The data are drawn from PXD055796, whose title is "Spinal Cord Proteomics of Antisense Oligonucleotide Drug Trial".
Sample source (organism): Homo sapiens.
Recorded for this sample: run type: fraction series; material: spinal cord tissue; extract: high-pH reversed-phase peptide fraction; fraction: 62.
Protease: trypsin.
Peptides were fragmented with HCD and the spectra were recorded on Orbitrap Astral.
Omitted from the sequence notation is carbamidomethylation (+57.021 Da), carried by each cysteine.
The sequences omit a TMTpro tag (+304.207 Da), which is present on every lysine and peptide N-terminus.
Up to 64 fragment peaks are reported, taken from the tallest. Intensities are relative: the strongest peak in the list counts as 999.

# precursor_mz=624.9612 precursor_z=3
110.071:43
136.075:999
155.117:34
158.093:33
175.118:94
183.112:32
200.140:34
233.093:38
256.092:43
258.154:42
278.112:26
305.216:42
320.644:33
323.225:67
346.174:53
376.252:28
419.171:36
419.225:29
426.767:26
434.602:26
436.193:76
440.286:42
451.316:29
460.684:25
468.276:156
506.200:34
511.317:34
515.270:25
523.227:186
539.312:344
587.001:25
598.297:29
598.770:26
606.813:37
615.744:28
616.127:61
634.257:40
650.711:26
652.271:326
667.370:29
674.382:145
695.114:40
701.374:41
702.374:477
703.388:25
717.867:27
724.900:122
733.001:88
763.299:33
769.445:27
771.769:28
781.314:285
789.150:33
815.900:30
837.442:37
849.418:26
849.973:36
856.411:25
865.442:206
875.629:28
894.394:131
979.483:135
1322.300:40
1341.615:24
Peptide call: YAYYNLEESCTR
Certainty: 99%
Calculated monoisotopic mass: 1871.8685 Da
Error: -3.6 ppm
Matched intensity: 73%
Bond coverage: 10 of 11
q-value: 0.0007
From protein: Complement C3 (C3, P01024)
Location: 1480-1491
Taxon: Homo sapiens
Precursor neutral mass: 1871.862 Da
Stretches of unproven order: C10-T11
Ion assignments: Y immonium (136.075), y1-NH3 (158.093), y1 (175.118), y2-H2O (258.154), int YN (278.112), tag ion (305.216), y3-NH3 (419.171), y3 (436.193), a1 (440.286), b1 (468.276), y4-NH3 (506.200), a2 (511.317), y4 (523.227), b2 (539.312), y5-H2O (634.257), y5 (652.271), a3 (674.382), b3 (702.374), y6-H2O (763.299), y6 (781.314), a4 (837.442), b4 (865.442), y7 (894.394), b5 (979.483)